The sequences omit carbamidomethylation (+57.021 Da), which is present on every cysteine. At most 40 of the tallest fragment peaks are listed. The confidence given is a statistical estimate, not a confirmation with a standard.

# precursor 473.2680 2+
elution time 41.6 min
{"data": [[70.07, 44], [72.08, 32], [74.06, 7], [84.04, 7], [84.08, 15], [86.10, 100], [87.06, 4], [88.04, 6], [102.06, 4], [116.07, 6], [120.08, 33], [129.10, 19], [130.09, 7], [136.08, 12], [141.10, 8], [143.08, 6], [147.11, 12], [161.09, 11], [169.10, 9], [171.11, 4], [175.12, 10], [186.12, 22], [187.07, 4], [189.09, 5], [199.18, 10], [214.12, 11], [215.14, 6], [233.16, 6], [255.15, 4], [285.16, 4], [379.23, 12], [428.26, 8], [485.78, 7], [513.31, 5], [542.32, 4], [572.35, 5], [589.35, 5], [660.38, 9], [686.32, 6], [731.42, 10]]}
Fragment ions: y1 +K at 147.11, y5 at 589.35, y6 +A at 660.38, y7++ +P at 379.23, b2 +TS at 189.09, b7 at 686.32, y1-H2O at 129.10, y1-NH3 at 130.09, a1 at 74.06, a2 at 161.09, int PA-CO at 141.10, int PA at 169.10, imm(P) at 70.07, imm(E-H2O) at 84.04, imm(K-NH3) at 84.08, imm(L/I) at 86.10, imm(E) at 102.06
Match: TSPASELLK 0.99
Modified residues: none | Formula: C41H72N10O15 | Calculated mass: 944.5179 Da | Share of listed intensity explained: 56%

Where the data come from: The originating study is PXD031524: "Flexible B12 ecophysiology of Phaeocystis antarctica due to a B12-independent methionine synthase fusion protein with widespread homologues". Sample species: Phaeocystis antarctica. The enzyme used for digestion was trypsin. The measurements were made on Q Exactive.